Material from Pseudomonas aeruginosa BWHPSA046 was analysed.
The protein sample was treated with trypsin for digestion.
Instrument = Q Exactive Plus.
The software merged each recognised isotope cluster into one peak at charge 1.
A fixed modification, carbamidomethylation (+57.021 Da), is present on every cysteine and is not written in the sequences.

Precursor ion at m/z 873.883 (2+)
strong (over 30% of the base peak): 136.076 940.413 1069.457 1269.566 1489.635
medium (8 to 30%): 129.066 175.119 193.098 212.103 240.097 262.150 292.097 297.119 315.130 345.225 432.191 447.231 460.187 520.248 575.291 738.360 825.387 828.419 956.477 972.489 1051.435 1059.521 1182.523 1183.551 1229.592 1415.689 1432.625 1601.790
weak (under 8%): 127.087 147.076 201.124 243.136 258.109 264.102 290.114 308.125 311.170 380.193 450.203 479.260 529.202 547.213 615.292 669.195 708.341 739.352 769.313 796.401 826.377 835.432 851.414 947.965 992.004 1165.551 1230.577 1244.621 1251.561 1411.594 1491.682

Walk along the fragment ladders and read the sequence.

Charge 2+ and m/z 873.883 put the neutral mass of the precursor at 1745.751 Da.

The y series is read from the C-terminus and starts from water plus a proton (19.018):
y1 175.119: +156.101 = R
y2 262.150: +87.031 = S
y4 447.231: +185.081 = a gap consistent with A + N, or G + Q
y5 575.291: +128.060 = Q
y6 738.360: +163.069 = Y
y7 825.387: +87.027 = S
y8 940.413: +115.026 = D
y9 1069.457: +129.044 = E
y11 1269.566: +200.109 = a gap consistent with L/I + S, or T + V
y12 1432.625: +163.059 = Y
Remaining mass between the last y ion and MH+: 314.13 = a gap consistent with Q + W

For the b series, read from the N-terminus and start from a proton (1.007):
b2 258.109: +257.102 = a gap consistent with A + W, or C(+57.02) + P, or E + Q
b3 315.130: +57.021 = G

Reading, N- to C-terminus: {257.102}GY{200.109}EDSYQ{185.081}SR (unresolved stretches are given as masses).

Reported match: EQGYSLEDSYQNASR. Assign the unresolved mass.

257.102 = EQ (calculated 257.101)
200.109 = SL (calculated 200.116)
185.081 = NA (calculated 185.080)
Calculated mass 1745.749 Da; observed 1745.751 Da.

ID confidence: 0.99
Marked peaks: {"136.076": "immonium Y", "175.119": "y1", "201.124": "int. SL", "240.097": "b2-H2O", "243.136": "int. LE", "258.109": "b2", "262.150": "y2", "290.114": "int. GYS-H2O", "297.119": "b3-H2O", "308.125": "int. GYS", "315.130": "b3", "447.231": "y4", "460.187": "b4-H2O", "547.213": "b5-H2O", "575.291": "y5", "738.360": "y6", "825.387": "y7", "940.413": "y8", "1051.435": "y9-H2O", "1069.457": "y9", "1251.561": "y11-H2O", "1269.566": "y11", "1432.625": "y12"}